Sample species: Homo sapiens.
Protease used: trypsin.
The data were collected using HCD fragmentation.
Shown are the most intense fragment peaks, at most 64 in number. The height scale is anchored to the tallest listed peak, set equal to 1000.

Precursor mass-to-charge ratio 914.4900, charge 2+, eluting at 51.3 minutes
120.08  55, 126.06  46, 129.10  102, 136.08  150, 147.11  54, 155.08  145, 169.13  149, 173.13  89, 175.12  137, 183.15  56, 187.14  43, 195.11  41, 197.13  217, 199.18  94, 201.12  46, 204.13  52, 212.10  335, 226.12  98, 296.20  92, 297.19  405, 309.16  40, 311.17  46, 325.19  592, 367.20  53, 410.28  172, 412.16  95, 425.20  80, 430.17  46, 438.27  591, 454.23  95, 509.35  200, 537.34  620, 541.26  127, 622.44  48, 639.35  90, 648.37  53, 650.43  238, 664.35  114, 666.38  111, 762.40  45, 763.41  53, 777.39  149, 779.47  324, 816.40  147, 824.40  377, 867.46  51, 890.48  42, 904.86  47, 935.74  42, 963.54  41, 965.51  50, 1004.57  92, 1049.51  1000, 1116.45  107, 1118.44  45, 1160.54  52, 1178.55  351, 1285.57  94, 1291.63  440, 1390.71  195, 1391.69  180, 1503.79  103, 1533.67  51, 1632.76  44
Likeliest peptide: PGGILVLEPQPWSSYGK
Confidence in the match: 99%
Formula: C86H130N20O24
Theoretical neutral mass: 1826.9567 Da
Precursor error: +4.8 ppm
Source protein: 7SK snRNA methylphosphate capping enzyme (MEPCE, Q7L2J0)
Organism: Homo sapiens
Neutral mass: 1826.965 Da
Order taken from the database: P1-G2, P9-Q10, P11-W12
Labelled peaks:
129.10	y1-H2O
136.08	immonium Y
147.11	y1
155.08	b2
204.13	y2
212.10	b3
226.12	int. PQ
297.19	a4
325.19	b4
367.20	y3
410.28	a5
438.27	b5
454.23	y4
537.34	b6
541.26	y5
650.43	b7
779.47	b8
824.40	y7
1049.51	y9
1160.54	y10-H2O
1178.55	y10
1291.63	y11
1390.71	y12
1503.79	y13